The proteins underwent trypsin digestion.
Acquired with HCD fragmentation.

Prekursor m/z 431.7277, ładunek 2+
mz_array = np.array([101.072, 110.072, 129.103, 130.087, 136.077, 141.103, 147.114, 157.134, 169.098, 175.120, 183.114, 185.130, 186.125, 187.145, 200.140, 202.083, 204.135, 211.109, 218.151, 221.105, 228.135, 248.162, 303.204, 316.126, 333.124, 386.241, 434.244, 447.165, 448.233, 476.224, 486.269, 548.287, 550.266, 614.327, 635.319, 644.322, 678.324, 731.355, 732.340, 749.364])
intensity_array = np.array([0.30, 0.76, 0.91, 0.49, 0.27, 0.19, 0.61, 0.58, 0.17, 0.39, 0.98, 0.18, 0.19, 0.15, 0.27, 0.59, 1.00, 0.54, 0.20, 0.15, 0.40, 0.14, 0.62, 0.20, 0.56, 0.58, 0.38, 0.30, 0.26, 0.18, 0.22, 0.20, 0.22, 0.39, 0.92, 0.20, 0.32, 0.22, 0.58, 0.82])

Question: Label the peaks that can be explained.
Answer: 147.114: y1 +K | 204.135: y2 +G | 303.204: y3 +V | 434.244: y4 +M | 548.287: y5 +N | 635.319: y6 +S | 749.364: y7 +N | 228.135: b2 +LN | 129.103: y1-H2O | 130.087: y1-NH3 | 186.125: y2-H2O | 731.355: y7-H2O | 732.340: y7-NH3 | 211.109: b2-NH3 | 200.140: a2 | 202.083: internal NS | 316.126: internal NSN | 333.124: internal SNM | 447.165: internal NSNM

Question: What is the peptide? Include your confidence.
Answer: LNSNMVGK
Assignment confidence: 99%

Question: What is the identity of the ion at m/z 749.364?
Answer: The peak at m/z 749.364 belongs to y7, i.e. the last 7 residues (NSNMVGK), charge 1+.